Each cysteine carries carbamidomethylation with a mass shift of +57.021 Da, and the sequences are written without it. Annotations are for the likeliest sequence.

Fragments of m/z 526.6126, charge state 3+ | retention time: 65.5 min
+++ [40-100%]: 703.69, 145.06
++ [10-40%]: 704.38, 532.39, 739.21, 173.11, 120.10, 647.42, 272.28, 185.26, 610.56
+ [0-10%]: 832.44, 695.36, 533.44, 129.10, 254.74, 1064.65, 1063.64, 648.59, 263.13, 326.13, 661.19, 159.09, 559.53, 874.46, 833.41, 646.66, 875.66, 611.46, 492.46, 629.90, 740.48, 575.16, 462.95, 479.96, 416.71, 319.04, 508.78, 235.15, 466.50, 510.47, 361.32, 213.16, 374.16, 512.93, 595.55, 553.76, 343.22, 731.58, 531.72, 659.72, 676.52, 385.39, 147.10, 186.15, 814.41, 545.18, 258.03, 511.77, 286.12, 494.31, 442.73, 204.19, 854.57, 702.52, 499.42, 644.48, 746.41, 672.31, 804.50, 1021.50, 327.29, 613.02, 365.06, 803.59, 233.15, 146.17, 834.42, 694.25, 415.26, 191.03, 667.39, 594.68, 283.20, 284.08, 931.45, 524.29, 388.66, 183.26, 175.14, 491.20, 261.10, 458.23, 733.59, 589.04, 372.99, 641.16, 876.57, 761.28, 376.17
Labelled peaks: y1 +R = 175.14; y2 +P = 272.28; y3 +I = 385.39; y4 +F = 532.39; y5 +D = 647.42; y6 +V = 746.41; y7 +G = 803.59; y9 +PY = 1063.64; y10^2 +R = 610.56; y11^2 +W = 703.69; y12^2 +A = 739.21; b2 +TA = 173.11; b7 = 832.44; b8 +V = 931.45; a2 = 145.06; F immonium = 120.10; W immonium = 159.09; y4 isotope = 533.44; y5 isotope = 648.59; b7 isotope = 833.41
Likeliest peptide: TAWRPYGVDFIPR [almost certain]
Precursor error: +0.6 ppm; Intensity explained: 49%; Backbone bonds with an ion: 11 of 12; Precursor neutral mass: 1576.816 Da; Residues whose order the peaks leave open: P5-Y6

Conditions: Organism of origin: Methylorubrum extorquens PA1. The sample: strain: PA1; material: bacterial cells. Proteins were digested with trypsin. Instrument = Orbitrap Fusion; fragmentation = HCD. Expect fragment mass errors of up to 0.5 m/z.